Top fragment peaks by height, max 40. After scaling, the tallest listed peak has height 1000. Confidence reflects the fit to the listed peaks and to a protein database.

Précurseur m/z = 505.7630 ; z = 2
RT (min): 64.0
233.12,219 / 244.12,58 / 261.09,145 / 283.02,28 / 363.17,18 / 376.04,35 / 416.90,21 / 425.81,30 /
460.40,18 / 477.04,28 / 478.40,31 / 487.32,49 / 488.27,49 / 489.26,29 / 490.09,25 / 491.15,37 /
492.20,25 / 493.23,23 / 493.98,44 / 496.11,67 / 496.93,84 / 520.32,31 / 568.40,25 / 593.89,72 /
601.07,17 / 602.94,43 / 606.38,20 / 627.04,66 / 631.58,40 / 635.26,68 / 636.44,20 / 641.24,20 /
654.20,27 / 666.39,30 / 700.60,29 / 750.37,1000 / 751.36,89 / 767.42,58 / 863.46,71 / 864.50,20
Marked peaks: y2 +PK (244.12), y4 +YL (520.32), y5 +D (635.26), y6 +D (750.37), y7 +L (863.46), b2 +FL (261.09), b3 +D (376.04), b4 +D (491.15), b5 +Y (654.20), b6 +L (767.42), a2 (233.12), prec-H2O++ (496.93), y5 13C (636.44), y6 13C (751.36)
Best candidate: FLDDYLPK
Match probability: 99%
Molecular formula: C49H71N9O14; Theoretical neutral mass: 1009.5120 Da; Share of listed intensity explained: 69%; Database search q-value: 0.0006; Order taken from the database: P7-K8

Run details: Cell pellets sonicated, proteins separated by SDS-PAGE with in-gel digestion, or S-Trap plus basic pH reversed-phase fractionation for pairwise pellets; supernatants enriched with StrataClean beads then gel. C18 nanoLC, CID data-dependent MS/MS on LTQ Orbitrap, Velos Pro or Elite. The sample was digested using trypsin. The fragments were produced by CID. Low-resolution MS/MS; allow 0.5 m/z on fragment masses.